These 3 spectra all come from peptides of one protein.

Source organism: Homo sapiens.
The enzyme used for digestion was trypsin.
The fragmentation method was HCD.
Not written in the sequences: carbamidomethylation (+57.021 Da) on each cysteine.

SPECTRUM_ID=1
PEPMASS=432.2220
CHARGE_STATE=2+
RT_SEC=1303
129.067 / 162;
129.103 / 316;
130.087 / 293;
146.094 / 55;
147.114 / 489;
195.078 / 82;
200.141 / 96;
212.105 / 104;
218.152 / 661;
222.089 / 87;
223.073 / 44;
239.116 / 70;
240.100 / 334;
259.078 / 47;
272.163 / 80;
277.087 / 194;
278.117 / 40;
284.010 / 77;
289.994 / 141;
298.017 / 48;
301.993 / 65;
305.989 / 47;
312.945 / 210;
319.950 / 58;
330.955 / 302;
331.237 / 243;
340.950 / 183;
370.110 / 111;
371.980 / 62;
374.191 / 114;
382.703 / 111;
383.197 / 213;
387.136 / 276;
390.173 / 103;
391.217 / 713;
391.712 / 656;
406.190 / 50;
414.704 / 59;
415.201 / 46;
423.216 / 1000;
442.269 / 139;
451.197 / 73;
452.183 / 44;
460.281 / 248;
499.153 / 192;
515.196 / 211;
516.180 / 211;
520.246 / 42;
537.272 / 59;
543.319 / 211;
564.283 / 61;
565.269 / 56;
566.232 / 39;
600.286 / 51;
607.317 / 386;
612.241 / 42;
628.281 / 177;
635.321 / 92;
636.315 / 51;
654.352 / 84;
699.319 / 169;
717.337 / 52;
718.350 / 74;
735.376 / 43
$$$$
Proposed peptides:
#1 QQM(ox)ELAK (99%)
Fragment matches: parent-H2O^2 (423.216), y_2 (218.152), y_1 (147.114), y_5 (607.317), b_2-NH3 (240.100), y_1-H2O (129.103), y_1-NH3 (130.087), b_3-NH3 (387.136), y_4 (460.281), y_3 (331.237), b_4-H2O (515.196), b_4-NH3 (516.180), y_5-CH4SO (543.319), internal M(ox)E (277.087), b_5-H2O (628.281), b_6-H2O (699.319), y_4-H2O (442.269), internal M(ox)EL (390.173), y_2-H2O (200.141), y_6-NH3 (718.350), b_2-H2O (239.116), b_6 (717.337), internal M(ox)E-H2O (259.078), y_6 (735.376)

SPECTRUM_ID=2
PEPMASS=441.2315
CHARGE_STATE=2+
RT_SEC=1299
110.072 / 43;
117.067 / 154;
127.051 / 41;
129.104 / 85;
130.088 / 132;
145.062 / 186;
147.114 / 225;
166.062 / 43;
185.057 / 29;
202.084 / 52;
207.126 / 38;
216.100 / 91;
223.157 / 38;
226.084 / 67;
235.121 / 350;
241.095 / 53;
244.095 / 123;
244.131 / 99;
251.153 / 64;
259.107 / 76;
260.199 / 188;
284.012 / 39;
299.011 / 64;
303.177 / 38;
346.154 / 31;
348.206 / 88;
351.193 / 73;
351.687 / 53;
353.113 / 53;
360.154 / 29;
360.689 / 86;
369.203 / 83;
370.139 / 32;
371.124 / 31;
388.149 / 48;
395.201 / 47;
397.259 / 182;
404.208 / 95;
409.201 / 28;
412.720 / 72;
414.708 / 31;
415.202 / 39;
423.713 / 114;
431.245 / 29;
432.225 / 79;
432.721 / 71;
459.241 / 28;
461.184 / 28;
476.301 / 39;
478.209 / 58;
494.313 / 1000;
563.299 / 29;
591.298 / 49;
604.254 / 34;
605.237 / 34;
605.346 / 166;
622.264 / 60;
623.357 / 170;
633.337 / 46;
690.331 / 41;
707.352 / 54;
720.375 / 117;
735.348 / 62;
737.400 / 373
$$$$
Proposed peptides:
#1 GSNEPHIK (99%)
Fragment matches: y_4 (494.313), y_6 (737.400), internal PH (235.121), y_1 (147.114), y_2 (260.199), b_2 (145.062), y_3 (397.259), y_5 (623.357), y_5-H2O (605.346), a_2 (117.067), y_1-NH3 (130.088), internal NE (244.095), y_6-NH3 (720.375), y_7-NH3^2 (404.208), internal NE-CO (216.100), internal PHI (348.206), y_6-NH3^2 (360.689), y_1-H2O (129.104), y_6^2 (369.203), parent-H2O^2 (432.225), b_3 (259.107), y_7^2 (412.720), parent-NH3^2 (432.721), internal NE-H2O (226.084), internal HI (251.153), b_7 (735.348), b_6 (622.264), internal NEPH (478.209), a_7 (707.352), b_3-H2O (241.095), internal SN (202.084), b_4 (388.149), imm(H) (110.072), b_2-H2O (127.051), y_4-H2O (476.301), y_5-H2O^2 (303.177), internal HI-CO (223.157), internal PH-CO (207.126), b_6-H2O (604.254), b_6-NH3 (605.237), b_4-H2O (370.139), b_4-NH3 (371.124), a_4 (360.154)

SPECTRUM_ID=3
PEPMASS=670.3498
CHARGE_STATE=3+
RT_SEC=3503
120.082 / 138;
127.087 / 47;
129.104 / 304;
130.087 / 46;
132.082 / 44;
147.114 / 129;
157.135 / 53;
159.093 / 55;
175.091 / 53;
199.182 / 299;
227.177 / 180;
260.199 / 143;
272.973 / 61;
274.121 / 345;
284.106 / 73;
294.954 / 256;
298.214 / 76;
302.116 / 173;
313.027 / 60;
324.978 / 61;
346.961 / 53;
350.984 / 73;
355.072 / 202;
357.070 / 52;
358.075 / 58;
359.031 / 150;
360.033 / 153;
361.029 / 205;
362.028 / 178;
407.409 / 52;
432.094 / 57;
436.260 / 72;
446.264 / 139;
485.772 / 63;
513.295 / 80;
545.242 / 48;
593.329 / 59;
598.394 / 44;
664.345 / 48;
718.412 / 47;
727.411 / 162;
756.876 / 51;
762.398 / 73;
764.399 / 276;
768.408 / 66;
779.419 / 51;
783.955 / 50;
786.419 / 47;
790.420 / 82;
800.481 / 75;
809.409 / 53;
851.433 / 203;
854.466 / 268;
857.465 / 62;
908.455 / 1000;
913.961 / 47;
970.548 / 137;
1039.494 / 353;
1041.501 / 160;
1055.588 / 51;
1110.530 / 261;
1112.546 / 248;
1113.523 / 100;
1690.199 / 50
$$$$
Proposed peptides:
#1 DWKDKLLAMGSGNFGEIK (99%)
Fragment matches: y_9 (908.455), y_10 (1039.494), a_2 (274.121), y_1-H2O (129.104), internal LL-CO (199.182), y_7 (764.399), y_16^2 (854.466), y_11 (1110.530), y_8 (851.433), internal LL (227.177), b_2 (302.116), y_2 (260.199), y_4 (446.264), imm(F) (120.082), b_8 (970.548), y_1 (147.114), y_15^2 (790.420), internal LLA (298.214), b_2-H2O (284.106), b_6-H2O (768.408), b_8^2 (485.772), y_5 (593.329), imm(W) (159.093), b_4 (545.242), parent-H2O^3 (664.345), b_6 (786.419), y_1-NH3 (130.087)

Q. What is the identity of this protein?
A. Transcription factor SOX-5 (SOX5, P35711).

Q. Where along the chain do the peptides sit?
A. DWKDKLLAMGSGNFGEIK (172-189), QQMELAK (236-242), GSNEPHIK (550-557).

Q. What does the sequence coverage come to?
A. covered=33; length=763 residues; coverage=4%